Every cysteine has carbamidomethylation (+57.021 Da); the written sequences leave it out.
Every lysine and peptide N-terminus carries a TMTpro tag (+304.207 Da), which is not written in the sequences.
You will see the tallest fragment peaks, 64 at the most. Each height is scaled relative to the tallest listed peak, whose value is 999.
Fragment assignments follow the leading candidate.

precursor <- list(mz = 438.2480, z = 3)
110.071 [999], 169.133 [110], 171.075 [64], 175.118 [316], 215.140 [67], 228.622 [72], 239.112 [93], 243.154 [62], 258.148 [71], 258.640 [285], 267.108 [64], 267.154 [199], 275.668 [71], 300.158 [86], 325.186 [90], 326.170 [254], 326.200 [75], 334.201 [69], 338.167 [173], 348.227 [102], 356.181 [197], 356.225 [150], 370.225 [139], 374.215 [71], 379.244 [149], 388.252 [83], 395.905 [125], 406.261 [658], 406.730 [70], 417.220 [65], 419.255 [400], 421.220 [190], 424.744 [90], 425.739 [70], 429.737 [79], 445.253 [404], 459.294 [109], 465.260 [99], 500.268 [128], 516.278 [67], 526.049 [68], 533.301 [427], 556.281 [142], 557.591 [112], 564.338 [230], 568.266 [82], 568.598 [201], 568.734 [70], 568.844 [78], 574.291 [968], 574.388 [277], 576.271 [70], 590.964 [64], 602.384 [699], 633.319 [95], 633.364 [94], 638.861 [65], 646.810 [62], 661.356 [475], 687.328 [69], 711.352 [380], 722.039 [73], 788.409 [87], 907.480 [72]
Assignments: 110.071 is immonium H, 574.291 is y5, 602.384 is b3, 406.261 is b1, 445.253 is y4, 711.352 is y6, 175.118 is y1, 574.388 is a3, 356.181 is y6 2+, 556.281 is y5-H2O, 370.225 is b4 2+, 239.112 is HE-CO internal, 907.480 is y8, 374.215 is y3, 425.739 is b5-H2O 2+, 267.108 is HE internal
Putative peptide: TPVHEAAQR, firm
Modified residues: only the fixed ones
Molecular formula: C50[13C]7H94N16[15N]2O17
Matched intensity: 48%
Protein: Ankyrin repeat and SOCS box protein 13 (ASB13, Q8WXK3)
Precursor neutral mass: 1311.722 Da

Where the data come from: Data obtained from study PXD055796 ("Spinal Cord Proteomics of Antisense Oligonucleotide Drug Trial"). The analysed material came from Homo sapiens. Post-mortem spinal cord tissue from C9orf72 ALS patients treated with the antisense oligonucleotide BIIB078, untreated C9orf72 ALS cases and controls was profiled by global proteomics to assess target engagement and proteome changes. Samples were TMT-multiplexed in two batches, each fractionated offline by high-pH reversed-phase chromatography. Sample details: run type: fraction series; material: spinal cord tissue; extract: high-pH reversed-phase peptide fraction; fraction: 54. Enzyme: trypsin. Which instrument and fragmentation? Orbitrap Astral and HCD.